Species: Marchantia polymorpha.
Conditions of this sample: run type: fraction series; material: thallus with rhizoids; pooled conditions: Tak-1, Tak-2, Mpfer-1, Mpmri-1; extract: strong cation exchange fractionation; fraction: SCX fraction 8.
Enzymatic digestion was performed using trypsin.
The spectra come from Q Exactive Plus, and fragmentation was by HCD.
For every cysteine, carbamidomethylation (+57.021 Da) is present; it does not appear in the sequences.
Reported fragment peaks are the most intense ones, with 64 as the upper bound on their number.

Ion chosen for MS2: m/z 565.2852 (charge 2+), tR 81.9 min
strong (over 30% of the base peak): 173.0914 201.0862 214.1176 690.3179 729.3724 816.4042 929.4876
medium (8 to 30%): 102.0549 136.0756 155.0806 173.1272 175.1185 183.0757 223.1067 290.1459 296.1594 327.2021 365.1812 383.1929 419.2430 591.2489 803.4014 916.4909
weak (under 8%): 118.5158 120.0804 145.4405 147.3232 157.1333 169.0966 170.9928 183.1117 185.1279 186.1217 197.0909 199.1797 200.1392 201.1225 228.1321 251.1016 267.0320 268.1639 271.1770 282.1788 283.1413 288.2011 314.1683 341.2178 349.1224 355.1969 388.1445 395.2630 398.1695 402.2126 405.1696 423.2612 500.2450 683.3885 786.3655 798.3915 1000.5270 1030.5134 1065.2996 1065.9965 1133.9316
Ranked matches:
* EALSYFMIR: 0.90
Modifications: none
Precursor mass error: -7.0 ppm
Cleavages seen: 7 of 8
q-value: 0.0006
Identified fragments: a1 = 102.0549 | F immonium = 120.0804 | Y immonium = 136.0756 | int(AL-28) = 157.1333 | a2 = 173.0914 | int(LS-28) = 173.1272 | y1 = 175.1185 | b2-18 = 183.0757 | int(LS-18) = 183.1117 | int(AL) = 185.1279 | b2 = 201.0862 | int(LS) = 201.1225 | int(SY-28) = 223.1067 | int(SY) = 251.1016 | y2-17 = 271.1770 | y2 = 288.2011 | b3-18 = 296.1594 | b3 = 314.1683 | b4-18 = 383.1929 | int(SYF) = 398.1695 | y3-17 = 402.2126 | y3 = 419.2430 | y5 = 729.3724 | y6-18 = 798.3915 | y6 = 816.4042 | y7 = 929.4876 | y8 = 1000.5270
Likely co-fragmented peptide: VNILVWDDR/2 at m/z 565.30, with b2 = 214.1176 | y2 = 290.1459 | b3 = 327.2021 | y3 = 405.1696 | y4 = 591.2489 | y5 = 690.3179 | y6 = 803.4014 | y7 = 916.4909